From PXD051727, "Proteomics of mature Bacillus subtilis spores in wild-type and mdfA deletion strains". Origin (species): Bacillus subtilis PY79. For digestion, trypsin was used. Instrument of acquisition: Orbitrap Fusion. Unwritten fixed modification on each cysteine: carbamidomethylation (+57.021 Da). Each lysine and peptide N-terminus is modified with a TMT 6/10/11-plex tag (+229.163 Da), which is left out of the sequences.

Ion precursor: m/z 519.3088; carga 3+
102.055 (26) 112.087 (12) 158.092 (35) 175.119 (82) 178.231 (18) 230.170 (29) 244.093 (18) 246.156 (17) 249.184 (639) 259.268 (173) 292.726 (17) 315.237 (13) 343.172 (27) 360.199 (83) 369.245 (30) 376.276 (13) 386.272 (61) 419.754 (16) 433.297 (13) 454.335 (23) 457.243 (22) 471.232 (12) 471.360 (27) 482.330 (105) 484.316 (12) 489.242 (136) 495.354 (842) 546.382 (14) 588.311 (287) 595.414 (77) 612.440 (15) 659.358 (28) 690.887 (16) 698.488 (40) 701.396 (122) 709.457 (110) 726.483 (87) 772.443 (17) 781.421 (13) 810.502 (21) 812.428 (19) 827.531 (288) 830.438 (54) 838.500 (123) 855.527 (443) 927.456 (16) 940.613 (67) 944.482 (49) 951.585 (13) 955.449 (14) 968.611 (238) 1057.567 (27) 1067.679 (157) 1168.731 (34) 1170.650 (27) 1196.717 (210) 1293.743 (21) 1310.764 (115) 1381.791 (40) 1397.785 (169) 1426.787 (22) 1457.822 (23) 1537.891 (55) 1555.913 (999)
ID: RLLNEIVENAR
Assignment confidence: 0.99
Mods: only the fixed ones | Formula: C64[13C]4H119N20[15N]O20 | Monoisotopic mass: 1554.9045 Da | Precursor mass error: +0.1 ppm | Explained intensity: 66% | Bonds covered: 10 of 10 | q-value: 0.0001 | Residues whose order the peaks leave open: none
Peak assignments:
ion	m/z
p	1555.91
b5	855.53
a5	827.53
y5	588.31
b6	968.61
b8	1196.72
b7	1067.68
y4	489.24
b5-NH3	838.50
y6	701.40
b9	1310.76
b4-NH3	709.46
b2-NH3	482.33
b4	726.48
y3	360.20
y1	175.12
b3-NH3	595.41
a6	940.61
b1	386.27
y7	830.44
y8	944.48
b10	1381.79
a4	698.49
y1-NH3	158.09
a8	1168.73
whole tag	230.17
y9	1057.57
a2	471.36
y10	1170.65
y3-NH3	343.17
imm E	102.06
b9-NH3	1293.74
y7-H2O	812.43
internal NE	244.09
y2	246.16
b5-NH3²⁺	419.75
y8-NH3	927.46
b3	612.44
b6-NH3	951.59
y4-H2O	471.23
imm R-NH3	112.09